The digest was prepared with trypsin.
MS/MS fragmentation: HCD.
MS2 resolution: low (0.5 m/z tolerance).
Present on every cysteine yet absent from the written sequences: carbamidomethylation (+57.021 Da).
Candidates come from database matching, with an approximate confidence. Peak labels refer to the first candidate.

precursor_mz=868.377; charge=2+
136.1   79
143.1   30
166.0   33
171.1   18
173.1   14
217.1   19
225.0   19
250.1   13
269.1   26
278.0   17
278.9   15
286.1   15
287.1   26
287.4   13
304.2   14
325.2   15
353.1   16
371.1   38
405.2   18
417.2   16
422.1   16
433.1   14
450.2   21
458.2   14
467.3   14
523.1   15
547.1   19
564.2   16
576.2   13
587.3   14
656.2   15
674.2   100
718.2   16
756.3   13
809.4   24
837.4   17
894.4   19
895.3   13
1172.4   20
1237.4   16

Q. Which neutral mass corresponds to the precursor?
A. By the relation M = (m/z − 1.00728) × 2, M is 1734.739 Da.

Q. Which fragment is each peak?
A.
- 166.0: y1+
- 1172.4: y11+
- 173.1: b2+
- 287.1: b3+
- 450.2: b4+
- 564.2: b5+
- 718.2: b7+
- 1237.4: b12+
- 269.1: b3-H2O+
- 433.1: b4-NH3+
- 547.1: b5-NH3+
- 422.1: a4+
- 136.1: Imm-Y

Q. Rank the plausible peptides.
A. ATNYNPGSESTDYGIF 99%

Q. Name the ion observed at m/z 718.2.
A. m/z 718.2 represents b7+, namely the first 7 residues (ATNYNPG), charge 1+.

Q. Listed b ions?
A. b2, b3, b4, b5, b7 and b12.